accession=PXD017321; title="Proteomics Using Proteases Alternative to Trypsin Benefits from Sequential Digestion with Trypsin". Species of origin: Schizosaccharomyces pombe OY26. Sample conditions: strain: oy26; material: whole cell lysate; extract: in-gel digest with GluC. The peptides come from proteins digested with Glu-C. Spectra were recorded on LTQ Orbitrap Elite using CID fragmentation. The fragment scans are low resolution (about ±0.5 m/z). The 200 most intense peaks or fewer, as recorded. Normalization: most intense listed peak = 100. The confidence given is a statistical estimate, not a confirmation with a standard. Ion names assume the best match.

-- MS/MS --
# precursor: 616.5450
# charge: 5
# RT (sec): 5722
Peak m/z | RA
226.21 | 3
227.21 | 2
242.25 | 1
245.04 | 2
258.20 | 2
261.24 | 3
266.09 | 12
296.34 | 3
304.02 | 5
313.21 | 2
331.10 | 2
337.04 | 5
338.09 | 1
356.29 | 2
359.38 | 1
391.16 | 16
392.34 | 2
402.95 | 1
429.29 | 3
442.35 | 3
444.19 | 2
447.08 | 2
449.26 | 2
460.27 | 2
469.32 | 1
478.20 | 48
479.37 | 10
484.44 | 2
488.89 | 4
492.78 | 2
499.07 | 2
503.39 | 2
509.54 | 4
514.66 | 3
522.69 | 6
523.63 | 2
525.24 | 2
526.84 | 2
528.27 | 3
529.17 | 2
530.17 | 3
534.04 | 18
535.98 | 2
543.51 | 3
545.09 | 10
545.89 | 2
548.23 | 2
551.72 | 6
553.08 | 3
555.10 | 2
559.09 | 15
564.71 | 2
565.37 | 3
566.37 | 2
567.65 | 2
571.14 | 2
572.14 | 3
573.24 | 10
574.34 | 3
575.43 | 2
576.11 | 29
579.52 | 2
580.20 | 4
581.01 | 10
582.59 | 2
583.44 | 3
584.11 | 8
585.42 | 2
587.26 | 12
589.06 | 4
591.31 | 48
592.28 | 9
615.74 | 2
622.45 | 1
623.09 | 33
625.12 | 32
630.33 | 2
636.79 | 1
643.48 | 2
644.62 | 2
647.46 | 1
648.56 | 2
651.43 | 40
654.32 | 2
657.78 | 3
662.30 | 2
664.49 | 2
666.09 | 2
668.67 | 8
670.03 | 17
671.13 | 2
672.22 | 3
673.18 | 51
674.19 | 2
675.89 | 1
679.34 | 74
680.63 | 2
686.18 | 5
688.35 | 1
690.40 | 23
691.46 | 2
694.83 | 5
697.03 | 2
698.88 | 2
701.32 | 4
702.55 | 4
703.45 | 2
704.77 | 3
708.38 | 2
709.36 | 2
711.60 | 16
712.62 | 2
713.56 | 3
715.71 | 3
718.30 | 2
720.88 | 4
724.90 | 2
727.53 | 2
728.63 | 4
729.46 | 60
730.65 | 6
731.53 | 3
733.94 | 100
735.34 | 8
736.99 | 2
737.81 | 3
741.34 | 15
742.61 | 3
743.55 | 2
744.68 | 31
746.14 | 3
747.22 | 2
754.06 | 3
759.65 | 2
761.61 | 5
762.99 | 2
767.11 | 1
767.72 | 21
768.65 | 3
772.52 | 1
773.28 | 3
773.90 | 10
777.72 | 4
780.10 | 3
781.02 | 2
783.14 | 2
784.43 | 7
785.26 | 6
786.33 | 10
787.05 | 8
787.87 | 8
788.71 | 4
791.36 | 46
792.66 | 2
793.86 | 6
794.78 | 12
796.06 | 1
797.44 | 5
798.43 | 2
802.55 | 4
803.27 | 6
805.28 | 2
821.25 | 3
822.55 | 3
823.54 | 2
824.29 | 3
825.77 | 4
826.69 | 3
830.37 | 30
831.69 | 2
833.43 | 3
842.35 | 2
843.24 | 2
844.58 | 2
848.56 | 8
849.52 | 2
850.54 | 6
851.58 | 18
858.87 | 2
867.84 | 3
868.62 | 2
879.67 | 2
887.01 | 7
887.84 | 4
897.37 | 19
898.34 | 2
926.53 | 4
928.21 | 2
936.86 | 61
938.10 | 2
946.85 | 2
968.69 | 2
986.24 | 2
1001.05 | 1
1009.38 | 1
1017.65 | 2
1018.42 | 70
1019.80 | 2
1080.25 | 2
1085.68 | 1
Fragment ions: y_3 (391.16); y_4 (478.20); y_5 (591.31); y_6 (690.40); b_15++ (786.33); b_19++ (936.86); b_19+++ (625.12); b_20++ (1018.42); b_20+++ (679.34); b_22+++ (744.68); y_5-H2O (573.24); y_3 iso1 (392.34); y_4 iso1 (479.37); y_5-H2O iso1 (574.34); y_5 iso1 (592.28); y_6 iso1 (691.46)
What it could be:
1. HSNVKPDVVILGKAISGGVYPVSAVLSSRE, probability 98%
PTMs: none
Formula: C137H228N38O42
Theoretical neutral mass: 3077.6873 Da
Precursor mass error: +0.4 ppm
Share of listed intensity explained: 30%
Protein: Ornithine aminotransferase car2 (car2, Q9P7L5)
Location: 263-292